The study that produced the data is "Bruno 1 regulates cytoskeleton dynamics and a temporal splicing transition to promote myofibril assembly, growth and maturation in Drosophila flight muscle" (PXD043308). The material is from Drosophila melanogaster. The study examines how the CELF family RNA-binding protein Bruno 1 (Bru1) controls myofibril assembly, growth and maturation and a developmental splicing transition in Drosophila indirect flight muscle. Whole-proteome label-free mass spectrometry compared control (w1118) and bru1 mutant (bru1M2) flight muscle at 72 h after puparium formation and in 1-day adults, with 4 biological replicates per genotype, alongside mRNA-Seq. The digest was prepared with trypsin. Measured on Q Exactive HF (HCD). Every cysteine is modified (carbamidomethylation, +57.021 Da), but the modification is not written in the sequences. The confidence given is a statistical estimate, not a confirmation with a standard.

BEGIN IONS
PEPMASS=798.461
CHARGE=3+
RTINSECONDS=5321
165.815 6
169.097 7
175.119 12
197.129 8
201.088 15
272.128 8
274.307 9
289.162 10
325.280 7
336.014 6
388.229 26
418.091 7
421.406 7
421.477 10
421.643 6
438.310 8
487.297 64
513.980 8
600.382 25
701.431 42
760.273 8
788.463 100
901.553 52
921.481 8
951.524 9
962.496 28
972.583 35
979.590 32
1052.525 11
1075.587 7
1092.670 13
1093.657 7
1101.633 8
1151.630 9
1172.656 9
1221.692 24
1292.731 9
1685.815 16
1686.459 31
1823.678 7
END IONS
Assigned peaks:
mz,ion
175.119,y1 +R
289.162,y2 +N
388.229,y3 +V
487.297,y4 +V
600.382,y5 +L
701.431,y6 +T
788.463,y7 +S
901.553,y8 +L
972.583,y9 +A
1101.633,y10 +E
1172.656,y11 +A
438.310,b4
979.590,b9
1092.670,b10 +L
1221.692,b11 +E
1292.731,b12 +A
1075.587,y20-H2O²⁺
201.088,internal AE
Match: KPLVIIAEDLEAEALSTLVVNR (secure)
Modifications: none
Elemental formula: C107H185N27O34
Theoretical neutral mass: 2392.3577 Da
Bond coverage: 14 of 21
Protein match: 60 kDa heat shock protein homolog 2, mitochondrial (Hsp60C, Q9VMN5)
Location: 269-290
Protein's organism: Drosophila melanogaster
Neutral mass: 2392.361 Da
Residues whose order the peaks leave open: K1-V4, I5-D9